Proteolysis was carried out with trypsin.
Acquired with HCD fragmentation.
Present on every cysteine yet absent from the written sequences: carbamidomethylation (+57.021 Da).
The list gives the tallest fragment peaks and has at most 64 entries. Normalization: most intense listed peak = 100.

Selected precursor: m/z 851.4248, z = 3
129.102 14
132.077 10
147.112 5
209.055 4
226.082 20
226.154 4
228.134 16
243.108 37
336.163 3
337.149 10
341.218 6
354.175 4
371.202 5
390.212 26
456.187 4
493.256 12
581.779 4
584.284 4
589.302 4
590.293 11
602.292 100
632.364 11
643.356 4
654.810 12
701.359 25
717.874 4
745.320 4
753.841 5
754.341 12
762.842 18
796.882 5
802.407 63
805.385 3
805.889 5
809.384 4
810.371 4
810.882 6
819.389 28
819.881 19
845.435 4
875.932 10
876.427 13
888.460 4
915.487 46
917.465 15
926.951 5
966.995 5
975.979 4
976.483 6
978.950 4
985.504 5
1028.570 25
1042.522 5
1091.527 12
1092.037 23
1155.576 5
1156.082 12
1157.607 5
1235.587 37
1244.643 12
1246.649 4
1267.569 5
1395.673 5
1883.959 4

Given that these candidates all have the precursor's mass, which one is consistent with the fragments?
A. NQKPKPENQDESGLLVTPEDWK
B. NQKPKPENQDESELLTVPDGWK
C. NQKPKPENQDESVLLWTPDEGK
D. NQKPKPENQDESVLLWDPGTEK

B.

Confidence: secure, 99%
Fragment assignments: y1-H2O at 129.102, y1 at 147.112, b2-NH3 at 226.082, int(KP) at 226.154, b2 at 243.108, b3-NH3 at 354.175, b3 at 371.202, y3 at 390.212, int(PDGW) at 456.187, b10-NH3 2+ at 581.779, y5-H2O at 584.284, b10 2+ at 590.293, y5 at 602.292, b11 2+ at 654.810, y6 at 701.359, b13-H2O 2+ at 753.841, b13-NH3 2+ at 754.341, b13 2+ at 762.842, y7 at 802.407, b14-H2O 2+ at 810.371, b14-NH3 2+ at 810.882, b14 2+ at 819.389, b15 2+ at 875.932, b15 2+ M+1 at 876.427, y8 at 915.487, b16-H2O 2+ at 917.465, b17-H2O 2+ at 966.995, b17 2+ at 975.979, b17 2+ M+1 at 976.483, y17 2+ at 978.950, y9 at 1028.570, y19 2+ at 1091.527, y19 2+ M+1 at 1092.037, y20 2+ at 1155.576, y20 2+ M+1 at 1156.082, y10 at 1157.607, y11 at 1244.643